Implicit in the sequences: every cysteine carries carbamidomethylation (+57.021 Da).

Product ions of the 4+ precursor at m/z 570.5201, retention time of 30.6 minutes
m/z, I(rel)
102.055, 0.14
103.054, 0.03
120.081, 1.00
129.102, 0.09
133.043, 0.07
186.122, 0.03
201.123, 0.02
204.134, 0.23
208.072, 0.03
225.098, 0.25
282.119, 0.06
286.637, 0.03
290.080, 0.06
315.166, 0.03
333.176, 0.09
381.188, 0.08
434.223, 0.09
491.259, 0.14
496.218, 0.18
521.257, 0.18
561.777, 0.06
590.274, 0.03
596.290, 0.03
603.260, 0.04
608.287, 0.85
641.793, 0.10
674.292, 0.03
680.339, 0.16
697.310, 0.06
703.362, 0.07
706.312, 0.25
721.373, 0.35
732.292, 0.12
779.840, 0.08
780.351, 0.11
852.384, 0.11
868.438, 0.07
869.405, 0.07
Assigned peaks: 120.081 is immonium F, 608.287 is y6, 721.373 is y7, 225.098 is b2, 706.312 is b14 2+, 204.134 is y2, 521.257 is y5, 496.218 is b5, 680.339 is b7, 102.055 is immonium E, 852.384 is b9, 641.793 is b13 2+, 129.102 is y1-H2O, 333.176 is y3, 434.223 is y4, 381.188 is b4, 868.438 is y8, 133.043 is immonium C(cam), 703.362 is y7-H2O, 282.119 is b3, 561.777 is b12 2+, 697.310 is b14-H2O 2+, 290.080 is CE internal, 186.122 is y2-H2O, 590.274 is y6-H2O, 315.166 is y3-H2O, 201.123 is LS internal
Top candidate: SHGVDIAGDKAACEFLSSTEGK
Est. probability: 99%
Alternatives: n/a
Modifications: only the fixed ones
Molecular formula: C95H151N27O36S
Calculated monoisotopic mass: 2278.0536 Da
Bonds covered: 15 of 21

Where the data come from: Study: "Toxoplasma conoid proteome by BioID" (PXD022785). Taxon: Toxoplasma gondii RH. Sample details: strain: RH Δku80 TATi; material: tachyzoites; treatment: biotin; dose: 150 µM; time: 24 h; medium: ED1 medium in human foreskin fibroblasts; extract: streptavidin pulldown. Digestion enzyme: trypsin. Spectra from Q Exactive.